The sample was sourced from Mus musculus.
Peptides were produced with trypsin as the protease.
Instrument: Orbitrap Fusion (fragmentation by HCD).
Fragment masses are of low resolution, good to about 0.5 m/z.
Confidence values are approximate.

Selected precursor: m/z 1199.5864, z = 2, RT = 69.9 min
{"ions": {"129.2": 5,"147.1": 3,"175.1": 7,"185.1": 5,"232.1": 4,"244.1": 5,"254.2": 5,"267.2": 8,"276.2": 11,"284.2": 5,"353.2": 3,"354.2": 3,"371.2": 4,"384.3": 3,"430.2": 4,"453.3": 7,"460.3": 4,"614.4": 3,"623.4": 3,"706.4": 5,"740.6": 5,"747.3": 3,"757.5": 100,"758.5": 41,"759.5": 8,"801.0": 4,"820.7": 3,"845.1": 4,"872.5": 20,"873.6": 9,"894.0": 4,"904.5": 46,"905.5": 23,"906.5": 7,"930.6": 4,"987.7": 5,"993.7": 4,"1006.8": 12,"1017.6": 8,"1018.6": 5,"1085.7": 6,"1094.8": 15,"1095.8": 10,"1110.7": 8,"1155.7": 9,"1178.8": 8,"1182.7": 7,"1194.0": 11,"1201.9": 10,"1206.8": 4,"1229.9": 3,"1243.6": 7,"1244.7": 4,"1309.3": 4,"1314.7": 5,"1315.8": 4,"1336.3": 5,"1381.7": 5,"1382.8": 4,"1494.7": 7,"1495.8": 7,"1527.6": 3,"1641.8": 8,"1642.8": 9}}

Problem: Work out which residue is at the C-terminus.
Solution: That is arginine (R).

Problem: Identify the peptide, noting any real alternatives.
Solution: SRSELCLDLPEAPDDPAALETR
Match confidence: 99%
Runners-up: none

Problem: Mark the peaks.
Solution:
mz,ion
175.1,y1
244.1,b2
276.2,y2
460.3,b4
706.4,b13 2+
757.5,y7
758.5,y7 13C
872.5,y8
873.6,y8 13C
904.5,b8
905.5,b8 13C
987.7,y9
1017.6,b9
1018.6,b9 13C
1155.7,y11
1243.6,b11
1244.7,b11 13C
1314.7,b12
1315.8,b12 13C
1381.7,y13
1382.8,y13 13C
1494.7,y14
1495.8,y14 13C
1641.8,b15
1642.8,b15 13C

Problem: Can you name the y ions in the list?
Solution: y1, y2, y7, y8, y9, y11, y13 and y14.

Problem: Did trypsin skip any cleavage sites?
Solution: The chain stayed uncut after R2, which makes 1.

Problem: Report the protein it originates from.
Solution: KN motif and ankyrin repeat domain-containing protein 2 (Kank2, Q8BX02), residues 246 to 267.

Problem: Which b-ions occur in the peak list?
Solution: b2, b4, b8, b9, b11, b12, b13 and b15.